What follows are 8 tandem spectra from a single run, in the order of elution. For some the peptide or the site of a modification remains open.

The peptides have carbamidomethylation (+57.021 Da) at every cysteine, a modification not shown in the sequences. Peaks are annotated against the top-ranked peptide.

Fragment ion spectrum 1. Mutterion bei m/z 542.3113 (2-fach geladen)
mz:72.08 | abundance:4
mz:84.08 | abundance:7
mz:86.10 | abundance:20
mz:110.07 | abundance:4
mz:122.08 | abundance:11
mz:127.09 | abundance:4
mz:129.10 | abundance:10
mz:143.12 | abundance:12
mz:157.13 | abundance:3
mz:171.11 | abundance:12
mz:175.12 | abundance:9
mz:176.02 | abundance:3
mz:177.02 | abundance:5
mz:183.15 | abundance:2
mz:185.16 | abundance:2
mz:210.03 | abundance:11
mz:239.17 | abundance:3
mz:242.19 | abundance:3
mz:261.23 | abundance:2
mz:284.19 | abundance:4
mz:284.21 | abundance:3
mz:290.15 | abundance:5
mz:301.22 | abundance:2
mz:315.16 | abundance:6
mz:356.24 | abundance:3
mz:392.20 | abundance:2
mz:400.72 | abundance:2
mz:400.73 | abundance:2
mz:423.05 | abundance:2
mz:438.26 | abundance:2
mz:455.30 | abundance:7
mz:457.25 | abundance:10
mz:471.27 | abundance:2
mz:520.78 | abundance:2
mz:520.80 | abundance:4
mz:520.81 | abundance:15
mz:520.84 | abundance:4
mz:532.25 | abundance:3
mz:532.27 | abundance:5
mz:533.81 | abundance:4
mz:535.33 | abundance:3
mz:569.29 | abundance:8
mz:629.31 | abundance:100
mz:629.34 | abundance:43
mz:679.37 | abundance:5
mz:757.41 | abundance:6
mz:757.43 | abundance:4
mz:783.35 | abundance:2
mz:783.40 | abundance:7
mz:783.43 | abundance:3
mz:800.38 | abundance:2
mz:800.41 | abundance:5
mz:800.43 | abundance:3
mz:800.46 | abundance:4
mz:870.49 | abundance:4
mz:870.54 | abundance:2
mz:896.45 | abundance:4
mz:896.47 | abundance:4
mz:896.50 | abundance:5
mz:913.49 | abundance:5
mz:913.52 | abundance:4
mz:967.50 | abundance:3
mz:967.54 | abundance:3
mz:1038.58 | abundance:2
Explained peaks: no assignments
Top candidate: not identified

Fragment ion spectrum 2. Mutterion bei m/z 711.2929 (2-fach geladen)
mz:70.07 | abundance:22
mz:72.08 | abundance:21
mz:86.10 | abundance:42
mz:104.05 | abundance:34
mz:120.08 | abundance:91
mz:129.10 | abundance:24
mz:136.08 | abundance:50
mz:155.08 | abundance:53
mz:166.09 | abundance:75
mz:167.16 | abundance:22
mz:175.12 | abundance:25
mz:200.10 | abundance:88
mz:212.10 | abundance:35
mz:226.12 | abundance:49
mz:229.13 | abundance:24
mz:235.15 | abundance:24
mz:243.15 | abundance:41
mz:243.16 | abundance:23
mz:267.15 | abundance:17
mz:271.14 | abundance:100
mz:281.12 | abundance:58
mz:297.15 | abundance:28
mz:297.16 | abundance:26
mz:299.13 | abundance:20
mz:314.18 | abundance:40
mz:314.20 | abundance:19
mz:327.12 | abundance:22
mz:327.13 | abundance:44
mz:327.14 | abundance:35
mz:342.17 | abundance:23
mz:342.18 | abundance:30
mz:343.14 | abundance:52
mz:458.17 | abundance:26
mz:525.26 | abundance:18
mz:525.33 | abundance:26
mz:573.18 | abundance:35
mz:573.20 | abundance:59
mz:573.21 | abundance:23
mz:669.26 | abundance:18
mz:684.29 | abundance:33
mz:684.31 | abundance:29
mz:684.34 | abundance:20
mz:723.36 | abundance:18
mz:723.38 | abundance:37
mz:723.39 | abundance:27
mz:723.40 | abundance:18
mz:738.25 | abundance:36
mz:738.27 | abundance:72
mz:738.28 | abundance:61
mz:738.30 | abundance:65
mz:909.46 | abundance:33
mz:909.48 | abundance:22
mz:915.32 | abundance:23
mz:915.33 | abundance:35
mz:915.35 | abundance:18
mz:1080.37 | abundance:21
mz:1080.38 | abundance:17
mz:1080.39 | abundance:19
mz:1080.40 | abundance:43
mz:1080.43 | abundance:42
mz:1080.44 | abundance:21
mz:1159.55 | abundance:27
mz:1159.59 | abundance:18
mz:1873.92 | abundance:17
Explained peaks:
  738.28 y7
  1080.40 y11
  200.10 b3 +AGA
  271.14 b4 +A
  342.18 b5 +A
  684.31 b9
  243.15 a4
  314.18 a5
  212.10 int. PGG
  226.12 int. APG
  327.13 int. PGGD
  343.14 int. PGGM
  458.17 int. PGGDM
  573.20 int. PGGDMD
  70.07 Imm-P
  104.05 Imm-M
  120.08 Imm-F
Top candidate: AGAAAPGGMPGGDMDF [90%]
Precursor error: -2.7 ppm
Explained intensity: 38%
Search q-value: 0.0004
Residues whose order the peaks leave open: A1-A3, P6-M9, P10-F16

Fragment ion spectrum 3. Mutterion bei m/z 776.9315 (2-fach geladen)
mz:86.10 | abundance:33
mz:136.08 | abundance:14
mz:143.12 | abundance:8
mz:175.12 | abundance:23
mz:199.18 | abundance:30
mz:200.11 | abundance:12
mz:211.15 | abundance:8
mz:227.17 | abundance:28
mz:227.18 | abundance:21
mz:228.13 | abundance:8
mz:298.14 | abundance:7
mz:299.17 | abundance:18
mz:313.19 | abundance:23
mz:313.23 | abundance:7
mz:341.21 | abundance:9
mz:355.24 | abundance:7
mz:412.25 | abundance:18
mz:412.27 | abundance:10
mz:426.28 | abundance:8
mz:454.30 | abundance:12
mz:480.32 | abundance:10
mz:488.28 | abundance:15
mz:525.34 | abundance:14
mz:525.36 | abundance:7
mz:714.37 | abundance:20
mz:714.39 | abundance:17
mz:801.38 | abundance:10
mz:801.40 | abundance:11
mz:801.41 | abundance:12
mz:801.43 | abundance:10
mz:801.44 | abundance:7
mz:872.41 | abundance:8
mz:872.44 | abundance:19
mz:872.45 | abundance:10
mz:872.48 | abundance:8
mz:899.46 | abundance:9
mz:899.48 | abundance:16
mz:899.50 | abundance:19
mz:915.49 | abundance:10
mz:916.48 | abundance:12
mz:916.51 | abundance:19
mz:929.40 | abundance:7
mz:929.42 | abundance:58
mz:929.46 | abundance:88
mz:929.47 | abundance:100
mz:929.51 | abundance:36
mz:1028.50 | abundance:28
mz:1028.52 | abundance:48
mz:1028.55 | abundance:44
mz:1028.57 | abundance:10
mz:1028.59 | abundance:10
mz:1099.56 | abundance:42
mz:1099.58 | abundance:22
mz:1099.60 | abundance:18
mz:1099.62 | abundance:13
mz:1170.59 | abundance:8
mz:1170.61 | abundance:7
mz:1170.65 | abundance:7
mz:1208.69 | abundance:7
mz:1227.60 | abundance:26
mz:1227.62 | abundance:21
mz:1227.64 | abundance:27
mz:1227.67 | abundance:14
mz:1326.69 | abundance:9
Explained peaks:
  175.12 y1 +R
  488.28 y4 +ALE
  714.37 y6 +PE
  801.41 y7 +S
  872.45 y8 +A
  929.47 y9 +G
  1028.52 y10 +V
  1099.58 y11 +A
  1170.61 y12 +A
  1227.64 y13 +G
  1326.69 y14 +V
  227.17 b2 +LL
  454.30 b5 +VGA
  525.34 b6 +A
  199.18 a2
  299.17 int. VGAA
  86.10 Imm-L/I
Top candidate: LLVGAAVGASPEALER [99%]
Precursor error: -8.8 ppm
Explained intensity: 35%
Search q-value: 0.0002
Residues whose order the peaks leave open: P11-E12, A13-E15

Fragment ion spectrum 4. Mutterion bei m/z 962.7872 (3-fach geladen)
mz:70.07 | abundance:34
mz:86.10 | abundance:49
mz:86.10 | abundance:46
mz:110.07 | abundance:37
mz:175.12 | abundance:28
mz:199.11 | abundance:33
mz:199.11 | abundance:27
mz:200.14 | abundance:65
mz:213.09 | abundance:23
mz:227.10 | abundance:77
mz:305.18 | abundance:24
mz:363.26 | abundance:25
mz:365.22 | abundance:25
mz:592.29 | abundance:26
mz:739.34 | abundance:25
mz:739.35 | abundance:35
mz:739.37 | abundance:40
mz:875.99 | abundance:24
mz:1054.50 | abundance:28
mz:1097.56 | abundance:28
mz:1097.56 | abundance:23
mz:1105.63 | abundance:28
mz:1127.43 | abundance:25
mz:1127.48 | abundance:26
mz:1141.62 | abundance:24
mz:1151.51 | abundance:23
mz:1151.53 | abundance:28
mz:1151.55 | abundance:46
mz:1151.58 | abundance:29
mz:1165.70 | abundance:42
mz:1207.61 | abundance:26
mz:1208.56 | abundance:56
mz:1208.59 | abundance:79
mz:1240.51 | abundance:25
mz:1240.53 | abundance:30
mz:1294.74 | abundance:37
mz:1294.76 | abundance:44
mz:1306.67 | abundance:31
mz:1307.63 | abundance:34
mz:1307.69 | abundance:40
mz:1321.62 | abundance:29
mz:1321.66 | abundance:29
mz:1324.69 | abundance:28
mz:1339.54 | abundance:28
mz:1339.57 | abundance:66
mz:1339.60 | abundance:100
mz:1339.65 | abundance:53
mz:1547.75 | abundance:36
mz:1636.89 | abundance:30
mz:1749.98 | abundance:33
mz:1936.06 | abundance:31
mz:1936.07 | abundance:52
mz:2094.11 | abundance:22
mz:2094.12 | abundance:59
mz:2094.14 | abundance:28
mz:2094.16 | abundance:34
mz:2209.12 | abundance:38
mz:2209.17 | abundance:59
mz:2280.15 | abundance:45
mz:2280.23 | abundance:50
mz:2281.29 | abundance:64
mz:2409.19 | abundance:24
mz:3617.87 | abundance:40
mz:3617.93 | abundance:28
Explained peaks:
  305.18 y3 +SAK
  592.29 y6 +TAD
  1054.50 y10
  1151.55 y11 +P
  1208.59 y12 +G
  1321.66 y13 +L
  1547.75 y15 +PE
  1240.53 b9
  1339.60 b10 +V
  200.14 y2-H2O
  70.07 Imm-P
  86.10 Imm-L/I
Top candidate: WFDTNYHYLVPELGPDTVFTADSAK [90%]
Precursor error: -5.2 ppm
Explained intensity: 23%
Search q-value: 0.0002
Residues whose order the peaks leave open: W1-L9, P11-E12, D16-F19, T20-D22, S23-K25

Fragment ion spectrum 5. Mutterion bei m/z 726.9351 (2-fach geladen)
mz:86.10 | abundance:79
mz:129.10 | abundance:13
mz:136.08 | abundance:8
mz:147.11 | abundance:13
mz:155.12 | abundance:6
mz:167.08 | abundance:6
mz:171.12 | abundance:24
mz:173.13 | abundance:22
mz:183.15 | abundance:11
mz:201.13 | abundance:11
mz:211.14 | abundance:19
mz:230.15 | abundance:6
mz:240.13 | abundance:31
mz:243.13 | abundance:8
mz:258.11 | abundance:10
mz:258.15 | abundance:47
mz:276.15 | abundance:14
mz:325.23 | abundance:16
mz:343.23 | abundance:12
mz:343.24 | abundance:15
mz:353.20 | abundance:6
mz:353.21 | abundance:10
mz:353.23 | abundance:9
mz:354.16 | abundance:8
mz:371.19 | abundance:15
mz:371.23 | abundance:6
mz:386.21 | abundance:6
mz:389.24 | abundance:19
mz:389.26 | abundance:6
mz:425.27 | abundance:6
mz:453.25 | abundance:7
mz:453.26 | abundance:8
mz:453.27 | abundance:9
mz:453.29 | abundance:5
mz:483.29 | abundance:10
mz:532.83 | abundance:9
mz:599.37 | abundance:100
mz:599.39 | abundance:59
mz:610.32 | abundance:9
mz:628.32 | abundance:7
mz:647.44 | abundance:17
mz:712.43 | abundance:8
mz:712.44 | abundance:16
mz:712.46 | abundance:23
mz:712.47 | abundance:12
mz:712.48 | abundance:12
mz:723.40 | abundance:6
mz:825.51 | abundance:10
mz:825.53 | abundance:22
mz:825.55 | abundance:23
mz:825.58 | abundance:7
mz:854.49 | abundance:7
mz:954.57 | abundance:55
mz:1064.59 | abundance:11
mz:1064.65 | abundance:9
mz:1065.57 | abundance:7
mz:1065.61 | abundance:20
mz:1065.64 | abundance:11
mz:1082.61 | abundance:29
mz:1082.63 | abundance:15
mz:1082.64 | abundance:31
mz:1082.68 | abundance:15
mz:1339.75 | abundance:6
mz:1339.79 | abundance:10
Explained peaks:
  147.11 y1 +K
  276.15 y2 +E
  389.24 y3 +L
  599.37 y5 +PL
  712.46 y6 +L
  825.55 y7 +L
  954.57 y8 +E
  1082.64 y9 +Q
  1339.79 y12 +GSI
  171.12 b2 +IG
  258.15 b3 +S
  371.23 b4 +I
  628.32 b6 +QE
  854.49 b8 +LL
  1064.65 b10 +PL
  129.10 y1-H2O
  1065.61 y9-NH3
  532.83 y9-H2O^2
  240.13 b3-H2O
  353.21 b4-H2O
  610.32 b6-H2O
  723.40 b7-H2O
  230.15 a3
  183.15 int. LP-CO
  211.14 int. LP
  243.13 int. EL
  258.11 int. QE
  371.19 int. IQE
  453.27 int. ELLP
  86.10 Imm-L/I
Top candidate: IGSIQELLPLLEK [99%]
Precursor error: -2.9 ppm
Explained intensity: 60%
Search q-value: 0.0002
Residues whose order the peaks leave open: P9-L10

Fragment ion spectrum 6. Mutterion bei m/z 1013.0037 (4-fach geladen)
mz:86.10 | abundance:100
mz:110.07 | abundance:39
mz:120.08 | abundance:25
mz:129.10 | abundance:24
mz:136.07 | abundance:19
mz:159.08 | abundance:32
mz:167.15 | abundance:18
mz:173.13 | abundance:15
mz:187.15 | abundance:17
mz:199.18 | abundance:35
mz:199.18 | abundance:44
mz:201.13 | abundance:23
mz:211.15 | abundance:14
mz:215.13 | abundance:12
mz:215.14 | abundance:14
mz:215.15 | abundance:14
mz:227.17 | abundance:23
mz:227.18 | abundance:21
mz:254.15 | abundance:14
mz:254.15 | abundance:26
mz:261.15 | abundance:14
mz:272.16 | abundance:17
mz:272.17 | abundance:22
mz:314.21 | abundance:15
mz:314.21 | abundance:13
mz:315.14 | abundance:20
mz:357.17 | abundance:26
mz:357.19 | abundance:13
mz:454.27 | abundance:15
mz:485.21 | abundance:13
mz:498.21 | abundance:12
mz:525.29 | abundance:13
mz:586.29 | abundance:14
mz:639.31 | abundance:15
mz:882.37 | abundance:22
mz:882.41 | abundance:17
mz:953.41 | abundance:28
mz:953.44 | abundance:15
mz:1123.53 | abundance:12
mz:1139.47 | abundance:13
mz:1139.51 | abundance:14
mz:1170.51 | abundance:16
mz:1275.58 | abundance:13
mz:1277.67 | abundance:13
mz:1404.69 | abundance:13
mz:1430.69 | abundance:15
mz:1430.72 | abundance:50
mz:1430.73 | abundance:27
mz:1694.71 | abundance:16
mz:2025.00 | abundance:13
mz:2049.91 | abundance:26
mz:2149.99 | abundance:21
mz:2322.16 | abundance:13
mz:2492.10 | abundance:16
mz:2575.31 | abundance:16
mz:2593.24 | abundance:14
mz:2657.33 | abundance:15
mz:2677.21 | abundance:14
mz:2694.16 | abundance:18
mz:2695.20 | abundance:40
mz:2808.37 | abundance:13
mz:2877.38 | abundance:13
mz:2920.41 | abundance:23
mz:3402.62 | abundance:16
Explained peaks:
  882.37 y9
  953.41 y10 +A
  1139.47 y12 +AD
  1694.71 y17
  2149.99 y21
  2695.20 y26
  2808.37 y27 +L
  1404.69 y27^2
  159.08 b2 +SA
  272.16 b3 +L
  586.29 b6 +ENA
  1123.53 y22-NH3^2
  2677.21 y26-H2O
  254.15 b3-H2O
  498.21 b5-NH3
  639.31 b7-H2O
  86.10 Imm-L/I
  110.07 Imm-H
Top candidate: SALENAASIASLLLTTETLVVEKPAEEEADAGHGGHGHSH [90%]
Precursor error: +2.1 ppm
Explained intensity: 33%
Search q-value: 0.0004
Residues whose order the peaks leave open: S1-A2, E4-A6, A7-L13, T15-L19, V20-K23, P24-E28, A29-D30, G32-H40

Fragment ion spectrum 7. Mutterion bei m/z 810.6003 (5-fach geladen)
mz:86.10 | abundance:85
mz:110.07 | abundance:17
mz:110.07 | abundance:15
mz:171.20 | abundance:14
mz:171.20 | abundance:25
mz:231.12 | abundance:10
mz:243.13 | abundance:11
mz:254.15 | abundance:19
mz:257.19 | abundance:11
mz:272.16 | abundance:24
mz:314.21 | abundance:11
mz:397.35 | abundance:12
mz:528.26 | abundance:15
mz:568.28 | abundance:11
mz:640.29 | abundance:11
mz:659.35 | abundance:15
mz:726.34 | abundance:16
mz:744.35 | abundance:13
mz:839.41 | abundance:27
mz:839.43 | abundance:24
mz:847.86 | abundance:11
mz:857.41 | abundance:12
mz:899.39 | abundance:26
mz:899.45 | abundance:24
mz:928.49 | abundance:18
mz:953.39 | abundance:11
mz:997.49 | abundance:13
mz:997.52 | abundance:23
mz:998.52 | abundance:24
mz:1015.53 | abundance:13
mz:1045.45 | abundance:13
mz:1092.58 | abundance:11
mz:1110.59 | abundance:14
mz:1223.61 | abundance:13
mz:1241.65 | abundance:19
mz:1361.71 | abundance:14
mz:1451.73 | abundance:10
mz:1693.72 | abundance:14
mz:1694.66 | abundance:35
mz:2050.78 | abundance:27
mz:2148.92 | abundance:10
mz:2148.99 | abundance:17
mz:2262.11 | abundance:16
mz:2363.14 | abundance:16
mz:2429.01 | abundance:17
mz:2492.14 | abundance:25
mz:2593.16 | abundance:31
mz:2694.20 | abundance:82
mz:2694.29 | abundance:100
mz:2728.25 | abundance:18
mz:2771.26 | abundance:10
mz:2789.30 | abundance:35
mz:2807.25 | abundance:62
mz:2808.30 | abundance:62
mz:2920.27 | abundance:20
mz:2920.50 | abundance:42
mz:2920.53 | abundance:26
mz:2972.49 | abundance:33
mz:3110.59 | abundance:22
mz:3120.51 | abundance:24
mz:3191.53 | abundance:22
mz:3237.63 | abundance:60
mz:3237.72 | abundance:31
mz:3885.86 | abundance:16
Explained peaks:
  953.39 y10
  1694.66 y17
  847.86 y17^2
  2808.30 y27
  272.16 b3 +SAL
  744.35 b8
  857.41 b9 +I
  928.49 b10 +A
  1241.65 b13 +SLL
  254.15 b3-H2O
  640.29 b7-NH3
  726.34 b8-H2O
  839.43 b9-H2O
  997.49 b11-H2O
  1110.59 b12-H2O
  314.21 int. SLL
  86.10 Imm-L/I
  110.07 Imm-H
Top candidate: SALENAASIASLLLTTETLVVEKPAEEEADAGHGGHGHSH [60%]

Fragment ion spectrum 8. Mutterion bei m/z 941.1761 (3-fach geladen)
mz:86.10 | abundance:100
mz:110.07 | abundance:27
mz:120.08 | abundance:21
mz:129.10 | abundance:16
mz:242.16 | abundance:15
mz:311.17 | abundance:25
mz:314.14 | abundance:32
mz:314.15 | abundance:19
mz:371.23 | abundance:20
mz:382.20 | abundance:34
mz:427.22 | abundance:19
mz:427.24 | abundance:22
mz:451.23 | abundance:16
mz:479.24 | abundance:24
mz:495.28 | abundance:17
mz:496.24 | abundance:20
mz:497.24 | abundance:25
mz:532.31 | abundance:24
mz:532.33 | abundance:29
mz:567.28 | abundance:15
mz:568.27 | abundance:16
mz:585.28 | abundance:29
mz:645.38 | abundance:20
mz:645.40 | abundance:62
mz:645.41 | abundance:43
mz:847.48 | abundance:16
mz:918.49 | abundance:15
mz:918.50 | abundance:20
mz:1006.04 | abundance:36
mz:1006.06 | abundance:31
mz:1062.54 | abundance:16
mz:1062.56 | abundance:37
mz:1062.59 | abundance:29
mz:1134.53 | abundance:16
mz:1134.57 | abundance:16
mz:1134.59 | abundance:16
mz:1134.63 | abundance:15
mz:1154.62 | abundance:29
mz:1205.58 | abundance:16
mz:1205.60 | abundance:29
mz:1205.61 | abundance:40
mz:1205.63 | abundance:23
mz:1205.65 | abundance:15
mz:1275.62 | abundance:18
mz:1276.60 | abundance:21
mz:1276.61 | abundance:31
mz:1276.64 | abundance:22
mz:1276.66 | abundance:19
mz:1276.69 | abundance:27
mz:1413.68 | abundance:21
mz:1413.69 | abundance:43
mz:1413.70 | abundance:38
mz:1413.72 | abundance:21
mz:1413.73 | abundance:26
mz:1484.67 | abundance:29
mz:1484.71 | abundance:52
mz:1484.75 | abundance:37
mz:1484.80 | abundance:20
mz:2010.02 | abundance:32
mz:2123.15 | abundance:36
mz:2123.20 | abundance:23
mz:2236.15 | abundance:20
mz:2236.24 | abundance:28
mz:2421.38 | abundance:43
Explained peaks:
  532.33 y4
  645.41 y5 +L
  847.48 y7 +SD
  918.50 y8 +A
  1134.57 y10 +SE
  1205.61 y11 +A
  1276.66 y12 +A
  1413.72 y13 +H
  1484.75 y14 +A
  1006.04 y20^2
  1062.56 y21^2 +L
  1154.62 y23^2 +AI
  311.17 b4-H2O
  382.20 b5-H2O
  497.24 b6-NH3
  567.28 b7-H2O
  568.27 b7-NH3
  314.14 int. GANA
  86.10 Imm-L/I
  110.07 Imm-H
  120.08 Imm-F
Top candidate: ASLGANAILGVSLAVAHAASEASDLPLFR [90%]
Precursor error: -2.5 ppm
Explained intensity: 37%
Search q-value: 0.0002
Residues whose order the peaks leave open: A1-N6, A7-I8, G10-V15, S20-E21, S23-D24, P26-R29

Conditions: Sample source (organism): Streptomyces globisporus. Streptomyces isolates from the rhizosphere of wild medicinal plants are screened for novel bioactive compounds, with shotgun proteomics used to support discovery and characterization. Isolates were grown in ISP-4 broth for three days and their intracellular proteins were profiled. Proteolysis was carried out with trypsin. Measured on TripleTOF 5600.